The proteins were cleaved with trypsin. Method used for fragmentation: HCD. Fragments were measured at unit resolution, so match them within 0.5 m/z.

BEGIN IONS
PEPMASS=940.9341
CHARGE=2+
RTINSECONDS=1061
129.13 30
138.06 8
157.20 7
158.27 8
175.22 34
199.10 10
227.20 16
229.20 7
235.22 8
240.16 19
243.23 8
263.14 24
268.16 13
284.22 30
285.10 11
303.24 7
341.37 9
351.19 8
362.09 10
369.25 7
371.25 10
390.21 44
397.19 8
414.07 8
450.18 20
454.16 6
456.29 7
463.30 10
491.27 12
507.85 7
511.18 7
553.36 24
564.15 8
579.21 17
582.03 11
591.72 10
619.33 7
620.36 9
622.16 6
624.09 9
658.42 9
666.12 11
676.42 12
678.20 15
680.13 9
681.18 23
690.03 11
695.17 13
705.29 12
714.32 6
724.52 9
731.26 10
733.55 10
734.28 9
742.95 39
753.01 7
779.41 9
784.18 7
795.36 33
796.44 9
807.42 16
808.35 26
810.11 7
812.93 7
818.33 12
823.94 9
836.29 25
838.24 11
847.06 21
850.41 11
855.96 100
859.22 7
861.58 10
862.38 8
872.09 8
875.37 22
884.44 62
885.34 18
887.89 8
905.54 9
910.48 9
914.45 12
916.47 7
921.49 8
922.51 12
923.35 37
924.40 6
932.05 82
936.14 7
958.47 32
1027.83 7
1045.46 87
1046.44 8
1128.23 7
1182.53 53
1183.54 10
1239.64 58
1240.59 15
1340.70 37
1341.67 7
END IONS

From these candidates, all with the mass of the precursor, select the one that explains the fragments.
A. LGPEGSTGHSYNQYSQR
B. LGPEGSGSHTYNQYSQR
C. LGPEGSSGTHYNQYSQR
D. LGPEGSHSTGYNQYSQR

Answer A: LGPEGSTGHSYNQYSQR. How many b and y ions match? 23 for A, 17 for B, 17 for C and 19 for D.

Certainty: very high
Assignments: y(15)^2+ at 855.96, y(8) at 1045.46, prec-18^2+ at 932.05, y(16)^2+ at 884.44, y(10) at 1239.64, y(9) at 1182.53, y(3) at 390.21, y(13)^2+ at 742.95, y(11) at 1340.70, b(10) at 923.35, y(1) at 175.22, y(6) at 795.36, y(7) at 958.47, b(9) at 836.29, y(4) at 553.36, y(5) at 681.18, a(3) at 240.16, y(14)^2+ at 807.42, y(10) M+1 at 1240.59, b(3) at 268.16, b(9)-18 at 818.33, b(10)-18 at 905.54, y(10)^2+ at 620.36, y(6) M+1 at 796.44, b(4) at 397.19, y(8) M+1 at 1046.44, y(11) M+1 at 1341.67, y(2) at 303.24, a(4) at 369.25, y(1)-18 at 157.20, b(5) at 454.16, b(10) M+1 at 924.40, y(12)^2+ at 714.32